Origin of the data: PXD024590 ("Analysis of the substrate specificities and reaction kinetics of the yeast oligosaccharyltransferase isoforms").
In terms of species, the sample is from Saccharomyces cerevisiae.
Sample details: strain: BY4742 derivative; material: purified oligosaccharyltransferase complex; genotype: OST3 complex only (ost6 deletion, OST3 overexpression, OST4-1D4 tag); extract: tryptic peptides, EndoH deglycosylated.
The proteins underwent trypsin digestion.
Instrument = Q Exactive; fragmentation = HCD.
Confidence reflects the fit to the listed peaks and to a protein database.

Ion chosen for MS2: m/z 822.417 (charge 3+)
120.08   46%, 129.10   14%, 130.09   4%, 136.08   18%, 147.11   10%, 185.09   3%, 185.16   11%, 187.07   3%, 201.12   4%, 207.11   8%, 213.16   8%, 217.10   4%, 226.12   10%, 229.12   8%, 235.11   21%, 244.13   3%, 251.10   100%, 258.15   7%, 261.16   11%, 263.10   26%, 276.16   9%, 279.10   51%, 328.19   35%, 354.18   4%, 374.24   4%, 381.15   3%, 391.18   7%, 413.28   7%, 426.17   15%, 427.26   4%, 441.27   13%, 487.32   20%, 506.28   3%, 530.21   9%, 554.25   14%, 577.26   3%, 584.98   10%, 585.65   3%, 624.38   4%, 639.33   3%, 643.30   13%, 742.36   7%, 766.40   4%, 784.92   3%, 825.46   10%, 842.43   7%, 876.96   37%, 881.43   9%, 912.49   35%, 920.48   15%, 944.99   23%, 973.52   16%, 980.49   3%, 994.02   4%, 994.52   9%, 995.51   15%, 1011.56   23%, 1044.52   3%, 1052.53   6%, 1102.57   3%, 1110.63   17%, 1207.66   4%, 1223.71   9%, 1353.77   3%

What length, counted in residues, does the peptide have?
The peptide is 21 residues long.

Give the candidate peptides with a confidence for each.
#1 FDVNTPQQVNDKVVDLVYDEK | 0.90

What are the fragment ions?
  147.11 y1
  276.16 y2
  391.18 y3
  554.25 y4
  766.40 y6
  881.43 y7
  980.49 y8
  1207.66 y10
  944.99 y16²⁺
  995.51 y17²⁺
  1052.53 y18²⁺
  263.10 b2
  577.26 b5
  129.10 y1-H2O
  130.09 y1-NH3
  258.15 y2-H2O
  235.11 a2
  328.19 VDL internal
  354.18 PQQ internal
  427.26 VVDL internal
  120.08 Imm-F
  136.08 Imm-Y